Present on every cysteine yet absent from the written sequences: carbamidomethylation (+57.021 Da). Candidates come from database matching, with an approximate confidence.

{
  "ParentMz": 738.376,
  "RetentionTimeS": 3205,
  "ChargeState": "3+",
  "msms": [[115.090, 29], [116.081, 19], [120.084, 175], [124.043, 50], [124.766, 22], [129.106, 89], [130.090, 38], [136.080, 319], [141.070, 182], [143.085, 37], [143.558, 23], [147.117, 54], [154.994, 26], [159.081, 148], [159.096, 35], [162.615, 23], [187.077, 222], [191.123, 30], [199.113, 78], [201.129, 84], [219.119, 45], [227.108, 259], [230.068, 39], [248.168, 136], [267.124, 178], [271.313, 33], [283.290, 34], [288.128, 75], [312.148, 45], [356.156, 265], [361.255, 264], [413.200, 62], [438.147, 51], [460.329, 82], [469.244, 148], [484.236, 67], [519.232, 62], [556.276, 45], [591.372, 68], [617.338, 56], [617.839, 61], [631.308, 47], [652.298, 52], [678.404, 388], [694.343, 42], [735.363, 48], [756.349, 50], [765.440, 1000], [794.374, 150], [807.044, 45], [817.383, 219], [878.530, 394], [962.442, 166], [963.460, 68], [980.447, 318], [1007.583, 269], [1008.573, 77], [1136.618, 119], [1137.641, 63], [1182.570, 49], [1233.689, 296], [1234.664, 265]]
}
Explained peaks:
227.11	b4-H2O²⁺
963.46	b8-NH3
Peptide: [Acetyl]-KGENKAFYPEEISSMVLTK
ID confidence: 50%

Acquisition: Sample species: Homo sapiens. MS2 fragmentation method: HCD.